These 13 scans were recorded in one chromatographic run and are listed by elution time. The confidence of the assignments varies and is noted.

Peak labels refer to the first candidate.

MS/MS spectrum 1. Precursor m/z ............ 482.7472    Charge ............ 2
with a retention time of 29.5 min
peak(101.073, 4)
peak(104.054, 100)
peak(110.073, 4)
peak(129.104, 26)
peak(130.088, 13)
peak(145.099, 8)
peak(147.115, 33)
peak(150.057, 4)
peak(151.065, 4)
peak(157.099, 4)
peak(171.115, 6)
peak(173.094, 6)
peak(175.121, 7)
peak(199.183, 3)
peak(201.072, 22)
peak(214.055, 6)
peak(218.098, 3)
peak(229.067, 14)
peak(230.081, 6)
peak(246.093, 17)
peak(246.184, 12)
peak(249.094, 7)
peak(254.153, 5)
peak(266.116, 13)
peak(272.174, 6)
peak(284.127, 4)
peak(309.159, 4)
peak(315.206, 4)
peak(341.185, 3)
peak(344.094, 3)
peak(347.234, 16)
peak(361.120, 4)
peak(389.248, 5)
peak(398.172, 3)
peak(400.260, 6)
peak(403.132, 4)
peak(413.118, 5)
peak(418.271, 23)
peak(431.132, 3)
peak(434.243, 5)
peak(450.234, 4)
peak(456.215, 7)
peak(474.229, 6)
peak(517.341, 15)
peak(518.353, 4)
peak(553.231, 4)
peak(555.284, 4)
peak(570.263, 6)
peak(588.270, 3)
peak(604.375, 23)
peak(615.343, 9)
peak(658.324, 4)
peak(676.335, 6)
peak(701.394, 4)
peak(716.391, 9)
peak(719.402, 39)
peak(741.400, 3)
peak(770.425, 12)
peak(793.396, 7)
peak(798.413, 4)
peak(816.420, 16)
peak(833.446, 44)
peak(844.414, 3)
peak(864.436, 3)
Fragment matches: imm(M) at 104.054; y1-H2O at 129.104; y1-NH3 at 130.088; int(AT-CO) at 145.099; y1 at 147.115; int(VA) at 171.115; int(AT) at 173.094; a2 at 218.098; b2-NH3 at 229.067; int(ND) at 230.081; b2 at 246.093; y2 at 246.184; b3-NH3 at 344.094; y3 at 347.234; b3 at 361.120; y4-H2O at 400.260; y4 at 418.271; b4-NH3 at 431.132; y5 at 517.341; y6 at 604.375; y7-H2O at 701.394; y7 at 719.402; y8-NH3 at 816.420; y8 at 833.446
Match: MNDSVATVK
Probability: 99%

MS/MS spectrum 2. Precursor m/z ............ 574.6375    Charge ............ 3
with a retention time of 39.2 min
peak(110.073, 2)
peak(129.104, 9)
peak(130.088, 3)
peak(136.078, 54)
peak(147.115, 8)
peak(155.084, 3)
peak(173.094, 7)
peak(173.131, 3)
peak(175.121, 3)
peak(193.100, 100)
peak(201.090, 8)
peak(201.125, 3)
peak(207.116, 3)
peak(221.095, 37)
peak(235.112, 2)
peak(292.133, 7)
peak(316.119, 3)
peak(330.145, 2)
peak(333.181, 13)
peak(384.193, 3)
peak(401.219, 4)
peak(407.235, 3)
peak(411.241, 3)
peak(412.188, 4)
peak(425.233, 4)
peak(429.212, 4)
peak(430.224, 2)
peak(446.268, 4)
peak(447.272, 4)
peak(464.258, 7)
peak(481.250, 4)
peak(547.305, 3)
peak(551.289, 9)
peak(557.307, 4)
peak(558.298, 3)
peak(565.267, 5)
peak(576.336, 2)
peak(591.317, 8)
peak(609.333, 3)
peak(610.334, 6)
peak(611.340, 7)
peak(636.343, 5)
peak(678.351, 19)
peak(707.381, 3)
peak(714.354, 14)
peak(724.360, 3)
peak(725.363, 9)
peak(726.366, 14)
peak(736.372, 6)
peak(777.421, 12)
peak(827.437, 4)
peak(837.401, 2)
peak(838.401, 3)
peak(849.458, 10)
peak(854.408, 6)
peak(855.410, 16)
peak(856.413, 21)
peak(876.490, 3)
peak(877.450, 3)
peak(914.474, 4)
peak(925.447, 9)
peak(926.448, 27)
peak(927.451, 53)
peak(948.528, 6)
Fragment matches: y1-H2O at 129.104; y1-NH3 at 130.088; imm(Y) at 136.078; y1 at 147.115; y3 at 407.235; b4 at 464.258; y5 at 551.289; b6 at 636.343; b7 at 707.381; y6 at 714.354; y7 at 827.437; b9-H2O at 877.450; y8 at 914.474
Match: KYATTAATSLYSGPYK
Probability: 99%

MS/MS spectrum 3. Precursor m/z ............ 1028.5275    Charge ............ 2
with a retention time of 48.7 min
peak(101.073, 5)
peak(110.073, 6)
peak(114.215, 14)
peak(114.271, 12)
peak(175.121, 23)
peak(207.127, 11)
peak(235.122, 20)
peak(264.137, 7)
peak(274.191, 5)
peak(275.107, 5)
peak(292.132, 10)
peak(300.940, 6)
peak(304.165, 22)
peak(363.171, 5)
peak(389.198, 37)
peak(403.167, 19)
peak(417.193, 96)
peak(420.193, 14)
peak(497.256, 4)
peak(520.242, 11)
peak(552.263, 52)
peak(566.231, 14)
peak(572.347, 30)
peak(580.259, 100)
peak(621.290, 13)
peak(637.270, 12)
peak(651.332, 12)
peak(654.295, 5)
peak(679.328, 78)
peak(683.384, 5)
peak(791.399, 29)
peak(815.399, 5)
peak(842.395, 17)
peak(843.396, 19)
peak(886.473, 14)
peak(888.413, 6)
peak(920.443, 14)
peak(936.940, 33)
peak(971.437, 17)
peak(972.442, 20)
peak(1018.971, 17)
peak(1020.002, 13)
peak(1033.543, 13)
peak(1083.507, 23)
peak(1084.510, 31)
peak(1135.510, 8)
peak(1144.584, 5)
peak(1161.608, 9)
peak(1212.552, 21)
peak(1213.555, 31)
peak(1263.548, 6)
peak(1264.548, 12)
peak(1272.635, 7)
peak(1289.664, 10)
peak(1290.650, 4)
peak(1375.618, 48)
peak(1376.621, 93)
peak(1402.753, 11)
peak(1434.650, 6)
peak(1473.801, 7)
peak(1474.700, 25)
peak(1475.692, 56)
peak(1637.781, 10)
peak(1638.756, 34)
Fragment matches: a1 at 101.073; a2 at 264.137; b2-NH3 at 275.107; b2 at 292.132; b3-NH3 at 403.167; b3 at 420.193; b4-NH3 at 566.231; y5 at 572.347; b5-NH3 at 637.270; b5 at 654.295; y6-NH3 at 683.384; y8 at 886.473; prec-NH3^2 at 1020.002; y9 at 1033.543; y10-NH3 at 1144.584; y10 at 1161.608; y11-NH3 at 1272.635; y11 at 1289.664; y12 at 1402.753
Match: QYQYALQQFGEQPTNIK
Probability: 99%

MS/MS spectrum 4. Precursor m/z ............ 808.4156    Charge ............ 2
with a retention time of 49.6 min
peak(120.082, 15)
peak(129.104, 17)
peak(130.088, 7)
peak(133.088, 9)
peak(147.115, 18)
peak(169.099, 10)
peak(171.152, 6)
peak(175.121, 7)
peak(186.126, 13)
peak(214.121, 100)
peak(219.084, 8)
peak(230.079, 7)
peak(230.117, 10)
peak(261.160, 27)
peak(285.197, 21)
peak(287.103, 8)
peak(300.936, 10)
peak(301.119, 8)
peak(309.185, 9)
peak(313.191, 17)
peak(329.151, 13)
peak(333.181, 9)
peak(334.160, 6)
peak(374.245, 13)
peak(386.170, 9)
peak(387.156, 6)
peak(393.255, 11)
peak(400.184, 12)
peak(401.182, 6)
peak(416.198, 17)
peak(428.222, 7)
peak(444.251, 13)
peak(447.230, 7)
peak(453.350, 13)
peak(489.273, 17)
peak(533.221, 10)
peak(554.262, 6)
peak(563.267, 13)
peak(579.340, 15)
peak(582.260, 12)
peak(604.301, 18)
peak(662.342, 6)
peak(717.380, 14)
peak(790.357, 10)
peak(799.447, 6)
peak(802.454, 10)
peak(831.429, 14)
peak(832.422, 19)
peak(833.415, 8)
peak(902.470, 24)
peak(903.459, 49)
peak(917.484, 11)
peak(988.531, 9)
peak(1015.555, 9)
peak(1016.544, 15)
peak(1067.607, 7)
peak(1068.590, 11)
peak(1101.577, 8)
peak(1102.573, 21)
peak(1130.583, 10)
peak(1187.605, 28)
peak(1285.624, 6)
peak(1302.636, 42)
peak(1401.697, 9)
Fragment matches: y1-NH3 at 130.088; y1 at 147.115; b2 at 219.084; y4 at 444.251
Match: AM[+15.9949]LDALQDANLPAEK
Probability: 60%

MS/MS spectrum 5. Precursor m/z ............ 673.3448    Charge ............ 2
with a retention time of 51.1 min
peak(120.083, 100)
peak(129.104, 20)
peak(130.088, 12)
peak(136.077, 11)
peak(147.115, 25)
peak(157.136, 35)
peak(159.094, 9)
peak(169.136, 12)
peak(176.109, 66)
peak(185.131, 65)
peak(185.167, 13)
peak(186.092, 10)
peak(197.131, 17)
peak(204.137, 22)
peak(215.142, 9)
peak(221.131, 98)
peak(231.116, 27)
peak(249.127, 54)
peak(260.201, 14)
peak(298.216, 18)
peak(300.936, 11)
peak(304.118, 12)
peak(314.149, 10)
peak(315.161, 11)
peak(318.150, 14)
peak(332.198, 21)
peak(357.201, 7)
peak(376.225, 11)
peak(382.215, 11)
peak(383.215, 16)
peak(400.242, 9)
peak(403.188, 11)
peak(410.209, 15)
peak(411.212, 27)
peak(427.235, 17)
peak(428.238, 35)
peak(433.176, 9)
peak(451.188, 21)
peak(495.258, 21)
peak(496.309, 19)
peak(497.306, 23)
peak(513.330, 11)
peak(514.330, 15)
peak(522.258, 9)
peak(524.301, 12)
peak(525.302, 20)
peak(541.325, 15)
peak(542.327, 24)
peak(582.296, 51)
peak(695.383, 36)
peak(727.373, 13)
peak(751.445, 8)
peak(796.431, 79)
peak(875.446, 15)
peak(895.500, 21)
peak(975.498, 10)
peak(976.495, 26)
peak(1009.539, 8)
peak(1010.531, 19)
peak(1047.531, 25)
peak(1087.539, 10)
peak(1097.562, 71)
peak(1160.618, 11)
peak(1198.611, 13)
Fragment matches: imm(F) at 120.083; y1-H2O at 129.104; y1-NH3 at 130.088; imm(Y) at 136.077; y1 at 147.115; int(TL-H2O) at 197.131; y2 at 204.137; int(TL) at 215.142; a2 at 221.131; b2-H2O at 231.116; b2 at 249.127; int(TSD) at 304.118; b3-H2O at 318.150; y3 at 332.198; int(TSDV) at 403.188; b4-H2O at 433.176; b4 at 451.188; y4 at 495.258; y5 at 582.296; y6 at 695.383; y7 at 796.431; y8 at 895.500; y9 at 1010.531; y10 at 1097.562; y11 at 1198.611
Match: FTSDVTLSYQGK
Probability: 99%
Likely co-fragmented peptide: IALATFSTYTQK (2+, m/z 672.37): b2 at 185.131; b3 at 298.216; y3 at 376.225; y6 at 727.373; y8 at 975.498

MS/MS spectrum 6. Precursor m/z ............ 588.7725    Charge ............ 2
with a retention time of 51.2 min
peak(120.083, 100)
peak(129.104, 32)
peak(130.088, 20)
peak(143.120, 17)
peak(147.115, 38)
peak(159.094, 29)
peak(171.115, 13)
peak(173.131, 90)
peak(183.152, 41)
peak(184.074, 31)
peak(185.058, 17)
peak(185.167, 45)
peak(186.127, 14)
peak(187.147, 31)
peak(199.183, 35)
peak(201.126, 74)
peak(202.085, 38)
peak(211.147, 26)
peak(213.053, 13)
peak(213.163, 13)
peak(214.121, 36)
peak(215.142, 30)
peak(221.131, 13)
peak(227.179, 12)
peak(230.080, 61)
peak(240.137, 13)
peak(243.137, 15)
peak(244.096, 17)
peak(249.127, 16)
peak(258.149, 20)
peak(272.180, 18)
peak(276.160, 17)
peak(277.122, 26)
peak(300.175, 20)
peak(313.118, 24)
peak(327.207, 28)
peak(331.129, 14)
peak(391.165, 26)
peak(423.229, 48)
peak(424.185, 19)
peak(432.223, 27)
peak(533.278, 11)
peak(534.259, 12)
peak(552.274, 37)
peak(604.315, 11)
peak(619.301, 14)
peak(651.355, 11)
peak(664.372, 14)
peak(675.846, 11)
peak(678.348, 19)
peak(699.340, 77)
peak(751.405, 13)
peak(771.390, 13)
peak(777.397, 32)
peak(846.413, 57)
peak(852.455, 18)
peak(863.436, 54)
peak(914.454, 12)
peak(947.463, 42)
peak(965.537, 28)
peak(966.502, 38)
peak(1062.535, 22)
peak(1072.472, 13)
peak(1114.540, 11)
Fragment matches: imm(F) at 120.083; y1-H2O at 129.104; y1-NH3 at 130.088; y1 at 147.115; a2 at 202.085; b2-NH3 at 213.053; b2 at 230.080; y2-H2O at 258.149; y2 at 276.160; b3-H2O at 313.118; b3 at 331.129; y3 at 423.229; y4-H2O at 534.259; y4 at 552.274; y5 at 699.340; y6 at 846.413; y7 at 947.463
Match: NDTFFEFEK
Probability: 99%

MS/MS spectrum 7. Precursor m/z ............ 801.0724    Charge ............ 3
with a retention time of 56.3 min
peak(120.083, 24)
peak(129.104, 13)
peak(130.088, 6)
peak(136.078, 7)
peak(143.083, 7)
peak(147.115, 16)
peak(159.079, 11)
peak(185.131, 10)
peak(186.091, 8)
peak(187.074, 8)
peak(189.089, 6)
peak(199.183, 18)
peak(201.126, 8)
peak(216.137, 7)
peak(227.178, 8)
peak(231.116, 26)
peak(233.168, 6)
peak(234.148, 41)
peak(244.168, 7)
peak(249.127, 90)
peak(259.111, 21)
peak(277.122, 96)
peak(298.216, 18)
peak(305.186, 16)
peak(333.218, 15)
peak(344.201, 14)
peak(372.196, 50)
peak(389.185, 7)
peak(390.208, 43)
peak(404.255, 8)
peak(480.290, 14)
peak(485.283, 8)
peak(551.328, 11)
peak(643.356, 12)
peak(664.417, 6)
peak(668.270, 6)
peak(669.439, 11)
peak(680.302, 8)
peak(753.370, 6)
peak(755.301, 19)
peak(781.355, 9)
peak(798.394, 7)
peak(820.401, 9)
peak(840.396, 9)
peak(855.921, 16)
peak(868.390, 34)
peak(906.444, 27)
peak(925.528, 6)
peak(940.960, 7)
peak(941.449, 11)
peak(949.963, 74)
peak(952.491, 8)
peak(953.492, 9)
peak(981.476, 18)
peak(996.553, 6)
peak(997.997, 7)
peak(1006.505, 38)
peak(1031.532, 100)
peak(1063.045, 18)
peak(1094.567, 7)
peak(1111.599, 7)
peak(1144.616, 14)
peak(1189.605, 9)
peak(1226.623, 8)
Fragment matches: imm(F) at 120.083; y1-H2O at 129.104; y1-NH3 at 130.088; imm(Y) at 136.078; y1 at 147.115; int(ST) at 189.089; int(LL-CO) at 199.183; int(LS) at 201.126; y2-H2O at 216.137; int(LL) at 227.178; y2 at 234.148; a2 at 249.127; b2-H2O at 259.111; b2 at 277.122; y3 at 333.218; b3-H2O at 372.196; int(PYQ) at 389.185; b3 at 390.208; y4 at 480.290; b4-H2O at 485.283; y5 at 643.356; int(PYQYFV) at 798.394; y13^2 at 820.401; y14^2 at 855.921; y15^2 at 906.444; y16-H2O^2 at 940.960; y16-NH3^2 at 941.449; y16^2 at 949.963; y17-NH3^2 at 997.997; y17^2 at 1006.505; y8 at 1031.532; y18^2 at 1063.045; y9 at 1144.616
Match: EFLLSTAEDNHIPYQYFVSK
Probability: 99%

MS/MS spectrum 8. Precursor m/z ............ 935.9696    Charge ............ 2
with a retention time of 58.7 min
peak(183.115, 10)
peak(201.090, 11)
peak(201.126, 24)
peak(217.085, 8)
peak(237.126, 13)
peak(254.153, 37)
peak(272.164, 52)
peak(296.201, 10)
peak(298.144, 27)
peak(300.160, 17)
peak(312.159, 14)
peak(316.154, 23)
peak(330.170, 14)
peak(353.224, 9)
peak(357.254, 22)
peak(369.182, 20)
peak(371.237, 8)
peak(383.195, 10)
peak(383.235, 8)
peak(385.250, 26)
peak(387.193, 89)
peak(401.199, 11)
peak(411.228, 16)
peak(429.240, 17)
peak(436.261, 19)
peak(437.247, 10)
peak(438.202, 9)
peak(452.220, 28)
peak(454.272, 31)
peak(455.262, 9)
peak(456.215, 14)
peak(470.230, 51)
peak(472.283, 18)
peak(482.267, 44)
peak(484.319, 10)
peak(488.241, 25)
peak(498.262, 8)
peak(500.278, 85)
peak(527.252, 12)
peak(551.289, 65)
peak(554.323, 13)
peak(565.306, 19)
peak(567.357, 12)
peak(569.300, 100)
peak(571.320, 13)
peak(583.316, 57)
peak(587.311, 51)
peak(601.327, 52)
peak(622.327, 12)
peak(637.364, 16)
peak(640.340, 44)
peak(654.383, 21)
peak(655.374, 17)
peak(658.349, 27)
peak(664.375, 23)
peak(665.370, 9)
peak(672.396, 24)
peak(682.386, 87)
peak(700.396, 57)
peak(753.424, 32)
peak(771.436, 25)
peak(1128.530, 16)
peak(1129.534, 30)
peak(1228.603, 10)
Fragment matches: b2 at 201.090; b5-H2O at 498.262; y9-H2O^2 at 527.252; y10 at 1128.530
Match: AEITTQVGMAYIESAMR
Probability: 60%

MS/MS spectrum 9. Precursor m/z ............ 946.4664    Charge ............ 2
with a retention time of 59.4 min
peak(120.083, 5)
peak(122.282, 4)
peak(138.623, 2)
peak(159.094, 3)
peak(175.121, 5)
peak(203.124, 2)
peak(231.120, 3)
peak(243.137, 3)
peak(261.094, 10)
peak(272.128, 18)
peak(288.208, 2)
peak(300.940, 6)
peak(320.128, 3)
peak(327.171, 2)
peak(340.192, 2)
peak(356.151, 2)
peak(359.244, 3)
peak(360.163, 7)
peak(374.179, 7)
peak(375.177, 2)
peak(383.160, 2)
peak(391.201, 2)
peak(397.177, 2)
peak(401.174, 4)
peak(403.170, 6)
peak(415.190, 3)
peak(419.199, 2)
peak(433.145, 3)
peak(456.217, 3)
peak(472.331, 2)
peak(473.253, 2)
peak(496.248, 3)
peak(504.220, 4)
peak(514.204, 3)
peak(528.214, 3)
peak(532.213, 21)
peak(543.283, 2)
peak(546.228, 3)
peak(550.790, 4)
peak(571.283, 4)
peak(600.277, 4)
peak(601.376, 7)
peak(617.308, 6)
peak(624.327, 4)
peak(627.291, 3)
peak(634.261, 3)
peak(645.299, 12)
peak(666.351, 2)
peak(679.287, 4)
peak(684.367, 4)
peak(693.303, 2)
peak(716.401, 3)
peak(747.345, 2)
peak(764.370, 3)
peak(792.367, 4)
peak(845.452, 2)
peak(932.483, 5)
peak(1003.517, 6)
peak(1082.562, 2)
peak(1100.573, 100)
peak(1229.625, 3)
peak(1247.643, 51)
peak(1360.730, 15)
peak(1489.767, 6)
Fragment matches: imm(F) at 120.083; y1 at 175.121; int(VM-CO) at 203.124; int(VM) at 231.120; int(EI) at 243.137; int(ME) at 261.094; b3 at 272.128; y2 at 288.208; y3 at 359.244; int(VME) at 360.163; int(MEI) at 374.179; a4 at 375.177; b4 at 403.170; y4 at 472.331; a5 at 504.220; b5-H2O at 514.204; b5 at 532.213; y10^2 at 550.790; y5 at 601.376; a6 at 617.308; y11^2 at 624.327; b6-H2O at 627.291; b6 at 645.299; y6 at 716.401; a7 at 764.370; b7 at 792.367; y7 at 845.452; y8 at 932.483; y9 at 1003.517; y10-H2O at 1082.562; y10 at 1100.573; y11-H2O at 1229.625; y11 at 1247.643; y12 at 1360.730; y13 at 1489.767
Match: GDVMEIFPASEDELALR
Probability: 90%

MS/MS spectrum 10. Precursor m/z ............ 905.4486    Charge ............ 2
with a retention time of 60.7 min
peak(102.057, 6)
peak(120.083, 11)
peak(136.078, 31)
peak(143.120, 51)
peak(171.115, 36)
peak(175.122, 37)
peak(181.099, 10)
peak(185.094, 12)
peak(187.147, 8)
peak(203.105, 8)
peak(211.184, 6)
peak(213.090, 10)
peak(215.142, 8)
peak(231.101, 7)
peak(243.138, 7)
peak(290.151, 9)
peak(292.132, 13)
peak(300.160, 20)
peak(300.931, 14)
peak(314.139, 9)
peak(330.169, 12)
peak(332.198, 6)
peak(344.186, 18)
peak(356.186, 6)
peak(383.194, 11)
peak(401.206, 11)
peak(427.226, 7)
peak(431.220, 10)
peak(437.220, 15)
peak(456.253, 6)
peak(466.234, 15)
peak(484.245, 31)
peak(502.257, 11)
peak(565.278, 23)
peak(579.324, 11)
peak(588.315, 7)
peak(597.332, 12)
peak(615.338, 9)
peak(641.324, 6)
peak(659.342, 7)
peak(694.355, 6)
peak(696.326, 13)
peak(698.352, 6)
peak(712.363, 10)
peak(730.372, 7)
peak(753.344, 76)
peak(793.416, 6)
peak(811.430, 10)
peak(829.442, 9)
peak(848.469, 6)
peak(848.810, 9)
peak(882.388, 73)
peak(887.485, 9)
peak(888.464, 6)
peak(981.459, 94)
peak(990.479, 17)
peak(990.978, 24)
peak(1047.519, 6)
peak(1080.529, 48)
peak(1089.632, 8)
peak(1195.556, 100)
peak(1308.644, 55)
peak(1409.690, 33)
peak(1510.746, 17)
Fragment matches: imm(E) at 102.057; imm(F) at 120.083; a2 at 143.120; b2 at 171.115; y1 at 175.122; int(TT-H2O) at 185.094; int(TL-CO) at 187.147; int(TT) at 203.105; int(ET-H2O) at 213.090; int(TL) at 215.142; int(ET) at 231.101; int(IE) at 243.138; y2 at 290.151; b3 at 300.160; int(TLD) at 330.169; int(IET) at 344.186; b4-H2O at 383.194; b4 at 401.206; int(TTLD) at 431.220; y3 at 437.220; b5-H2O at 484.245; b5 at 502.257; y4 at 565.278; b6-H2O at 597.332; b6 at 615.338; y5 at 696.326; b7-H2O at 712.363; b7 at 730.372; y6 at 753.344; b8-H2O at 811.430; b8 at 829.442; y7 at 882.388; y8 at 981.459; y9 at 1080.529; y10 at 1195.556; y11 at 1308.644; y12 at 1409.690; y13 at 1510.746
Match: GIETTLDVVEGMQFDR
Probability: 99%

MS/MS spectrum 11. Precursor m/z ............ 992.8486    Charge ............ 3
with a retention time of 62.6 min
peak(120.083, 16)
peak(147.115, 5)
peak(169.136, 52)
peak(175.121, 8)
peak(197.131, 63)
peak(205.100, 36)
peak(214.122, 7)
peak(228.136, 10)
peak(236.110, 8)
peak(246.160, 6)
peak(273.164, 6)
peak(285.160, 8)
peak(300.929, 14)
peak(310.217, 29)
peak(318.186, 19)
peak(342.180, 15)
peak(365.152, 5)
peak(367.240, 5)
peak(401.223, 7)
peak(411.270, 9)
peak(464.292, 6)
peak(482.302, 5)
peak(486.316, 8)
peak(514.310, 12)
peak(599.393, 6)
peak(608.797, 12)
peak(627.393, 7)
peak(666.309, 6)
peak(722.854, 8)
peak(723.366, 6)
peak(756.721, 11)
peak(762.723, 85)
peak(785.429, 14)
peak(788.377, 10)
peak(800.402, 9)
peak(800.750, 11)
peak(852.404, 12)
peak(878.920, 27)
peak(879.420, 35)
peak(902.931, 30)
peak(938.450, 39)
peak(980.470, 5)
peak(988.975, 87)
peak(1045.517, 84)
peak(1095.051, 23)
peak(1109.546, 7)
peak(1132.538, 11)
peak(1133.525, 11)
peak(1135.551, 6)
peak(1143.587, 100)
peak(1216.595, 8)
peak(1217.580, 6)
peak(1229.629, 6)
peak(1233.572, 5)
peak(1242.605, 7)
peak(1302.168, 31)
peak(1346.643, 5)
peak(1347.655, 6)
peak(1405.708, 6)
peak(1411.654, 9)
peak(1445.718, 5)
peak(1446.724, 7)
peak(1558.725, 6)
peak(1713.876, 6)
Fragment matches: imm(F) at 120.083; int(PV-CO) at 169.136; y1 at 175.121; int(PV) at 197.131; int(FG) at 205.100; int(LPV) at 310.217; int(FGL) at 318.186; int(GLPV) at 367.240; int(PVITA) at 482.302; y10^2 at 608.797; y11^2 at 666.309; y12^2 at 722.854; y13^2 at 788.377; y14^2 at 852.404; y15^2 at 902.931; y16^2 at 938.450; y17-NH3^2 at 980.470; y17^2 at 988.975; y18^2 at 1045.517; y19^2 at 1095.051; y20^2 at 1143.587; y10 at 1216.595; y23^2 at 1302.168; y13-NH3 at 1558.725
Match: MNKFGLPVITATQMLDSMEENPRPTR
Probability: 90%

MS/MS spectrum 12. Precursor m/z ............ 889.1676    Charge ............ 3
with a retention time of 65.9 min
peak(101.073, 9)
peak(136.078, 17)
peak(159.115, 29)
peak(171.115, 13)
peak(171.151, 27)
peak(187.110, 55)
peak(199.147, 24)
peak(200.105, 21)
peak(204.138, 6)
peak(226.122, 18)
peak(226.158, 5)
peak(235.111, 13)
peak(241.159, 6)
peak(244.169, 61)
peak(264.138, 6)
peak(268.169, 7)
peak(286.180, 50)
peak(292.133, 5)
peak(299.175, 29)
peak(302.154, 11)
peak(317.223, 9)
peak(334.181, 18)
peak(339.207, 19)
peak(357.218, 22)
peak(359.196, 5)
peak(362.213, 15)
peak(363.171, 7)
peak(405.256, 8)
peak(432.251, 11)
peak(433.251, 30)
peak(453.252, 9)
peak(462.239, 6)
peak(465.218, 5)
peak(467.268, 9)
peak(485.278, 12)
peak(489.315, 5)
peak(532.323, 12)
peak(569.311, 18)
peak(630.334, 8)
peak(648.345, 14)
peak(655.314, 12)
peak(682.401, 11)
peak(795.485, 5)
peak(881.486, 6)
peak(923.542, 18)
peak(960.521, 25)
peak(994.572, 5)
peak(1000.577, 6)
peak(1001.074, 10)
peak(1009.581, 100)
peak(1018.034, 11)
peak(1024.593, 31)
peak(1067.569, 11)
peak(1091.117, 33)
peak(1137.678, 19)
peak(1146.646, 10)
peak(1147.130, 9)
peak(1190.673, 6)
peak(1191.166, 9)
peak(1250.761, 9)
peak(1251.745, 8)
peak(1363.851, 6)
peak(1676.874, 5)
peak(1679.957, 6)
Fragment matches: imm(Q) at 101.073; imm(Y) at 136.078; y3^2 at 159.115; int(VA) at 171.115; int(VV-CO) at 171.151; b2 at 187.110; int(VV) at 199.147; int(AQ) at 200.105; y2 at 204.138; int(PQ) at 226.122; int(QY-CO) at 264.138; b3-H2O at 268.169; b3 at 286.180; int(QY) at 292.133; int(VAQ) at 299.175; y3 at 317.223; b4-H2O at 339.207; b4 at 357.218; int(AQY) at 363.171; y4 at 432.251; int(PQLN) at 453.252; int(VAQY) at 462.239; b5-H2O at 467.268; b5 at 485.278; y5 at 569.311; b6-H2O at 630.334; b6 at 648.345; int(PQLNSD) at 655.314; y6 at 682.401; y7 at 795.485; y9 at 923.542; y19-H2O^2 at 1000.577; y19-NH3^2 at 1001.074; y19^2 at 1009.581; y10 at 1024.593; y20^2 at 1091.117; y11 at 1137.678; y22^2 at 1190.673; y22^2 isotope at 1191.166; y12 at 1250.761; y13 at 1363.851; y16 at 1679.957
Match: SVVAQYPQLNSDLLITGALLHDLGK
Probability: 99%

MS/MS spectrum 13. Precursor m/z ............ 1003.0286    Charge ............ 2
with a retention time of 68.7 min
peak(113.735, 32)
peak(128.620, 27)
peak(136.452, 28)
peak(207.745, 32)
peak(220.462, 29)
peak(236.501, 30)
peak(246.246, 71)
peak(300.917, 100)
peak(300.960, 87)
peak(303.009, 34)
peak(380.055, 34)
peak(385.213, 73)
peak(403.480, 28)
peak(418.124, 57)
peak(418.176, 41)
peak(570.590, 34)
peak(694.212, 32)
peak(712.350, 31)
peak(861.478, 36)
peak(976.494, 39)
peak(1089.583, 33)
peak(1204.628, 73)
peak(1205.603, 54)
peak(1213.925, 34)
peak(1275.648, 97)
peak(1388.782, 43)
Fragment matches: b4 at 385.213; y8 at 861.478; y9 at 976.494; y10 at 1089.583; y11 at 1204.628; y12 at 1275.648
Match: DVLGMTLADLDQSLATDVK
Probability: 90%

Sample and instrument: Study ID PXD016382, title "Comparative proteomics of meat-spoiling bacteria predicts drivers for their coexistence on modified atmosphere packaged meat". Sample conditions: material: bacterial cells; medium: meat simulation medium; time: exponential growth phase. Digest: trypsin. Tandem mass spectra were obtained on Q Exactive HF-X by means of HCD fragmentation.